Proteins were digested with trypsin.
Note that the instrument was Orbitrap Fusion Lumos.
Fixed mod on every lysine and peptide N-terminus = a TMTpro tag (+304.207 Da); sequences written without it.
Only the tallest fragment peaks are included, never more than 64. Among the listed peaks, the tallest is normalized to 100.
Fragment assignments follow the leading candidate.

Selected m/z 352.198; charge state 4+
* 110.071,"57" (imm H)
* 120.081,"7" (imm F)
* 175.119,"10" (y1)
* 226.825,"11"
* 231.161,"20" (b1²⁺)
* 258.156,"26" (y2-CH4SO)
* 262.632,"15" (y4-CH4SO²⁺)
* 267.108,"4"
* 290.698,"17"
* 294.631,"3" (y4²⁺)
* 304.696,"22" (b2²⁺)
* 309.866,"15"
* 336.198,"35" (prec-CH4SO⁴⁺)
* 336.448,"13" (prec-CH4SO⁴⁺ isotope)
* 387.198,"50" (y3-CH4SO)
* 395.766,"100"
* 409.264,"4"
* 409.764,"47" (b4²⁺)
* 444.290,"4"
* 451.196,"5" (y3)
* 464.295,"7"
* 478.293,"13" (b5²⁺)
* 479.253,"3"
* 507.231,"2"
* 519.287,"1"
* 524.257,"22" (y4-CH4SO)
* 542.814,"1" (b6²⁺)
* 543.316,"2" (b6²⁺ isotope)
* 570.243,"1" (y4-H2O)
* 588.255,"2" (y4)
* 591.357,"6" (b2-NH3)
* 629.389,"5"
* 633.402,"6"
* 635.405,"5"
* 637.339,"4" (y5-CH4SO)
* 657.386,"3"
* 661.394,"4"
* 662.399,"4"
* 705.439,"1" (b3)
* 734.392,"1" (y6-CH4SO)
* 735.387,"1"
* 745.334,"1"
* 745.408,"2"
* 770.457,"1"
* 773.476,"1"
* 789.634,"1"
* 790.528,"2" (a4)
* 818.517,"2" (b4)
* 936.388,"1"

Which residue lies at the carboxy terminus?
Arginine [R].

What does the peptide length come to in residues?
Number of residues: 8.

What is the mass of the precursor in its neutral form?
The expression (m/z − 1.00728) × 4 evaluates to 1404.763 Da.

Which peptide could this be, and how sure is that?
RFPLHEM(ox)R 99%

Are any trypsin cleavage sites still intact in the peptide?
Count: 1. Location: after R1.